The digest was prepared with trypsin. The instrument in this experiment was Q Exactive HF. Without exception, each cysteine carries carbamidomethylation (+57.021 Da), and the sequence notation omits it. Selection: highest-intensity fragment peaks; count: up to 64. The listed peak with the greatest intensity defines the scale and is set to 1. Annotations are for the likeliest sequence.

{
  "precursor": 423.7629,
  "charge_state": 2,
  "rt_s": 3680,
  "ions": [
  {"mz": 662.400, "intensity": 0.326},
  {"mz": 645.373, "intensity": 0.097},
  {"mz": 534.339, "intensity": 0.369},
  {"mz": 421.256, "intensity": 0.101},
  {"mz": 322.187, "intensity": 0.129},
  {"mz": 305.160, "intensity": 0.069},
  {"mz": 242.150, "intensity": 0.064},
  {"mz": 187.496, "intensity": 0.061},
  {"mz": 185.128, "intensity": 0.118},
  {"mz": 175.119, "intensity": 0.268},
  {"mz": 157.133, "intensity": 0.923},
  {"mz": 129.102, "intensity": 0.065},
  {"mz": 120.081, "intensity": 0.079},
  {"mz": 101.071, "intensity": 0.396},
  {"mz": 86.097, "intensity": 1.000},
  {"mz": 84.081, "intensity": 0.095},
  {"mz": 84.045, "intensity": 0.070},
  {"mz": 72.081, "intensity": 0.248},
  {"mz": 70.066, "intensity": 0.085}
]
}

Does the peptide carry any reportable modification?
No modifications to list.

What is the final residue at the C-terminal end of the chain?
Arginine, written R.

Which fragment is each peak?
72.081 immonium V
84.045 immonium Q-NH3
86.097 immonium L/I
101.071 immonium Q
120.081 immonium F
157.133 a2
175.119 y1
185.128 b2
242.150 int(LQ)
305.160 y2-NH3
322.187 y2
421.256 y3
534.339 y4
645.373 y5-NH3
662.400 y5

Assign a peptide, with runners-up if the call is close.
ALQLVFR, 99%

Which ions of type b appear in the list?
b2.

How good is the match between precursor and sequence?
The error is -1.3 ppm relative to the theoretical m/z of 423.7634.

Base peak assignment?
The ion at m/z 86.097 is immonium L/I, corresponding to the immonium ion of leucine or isoleucine.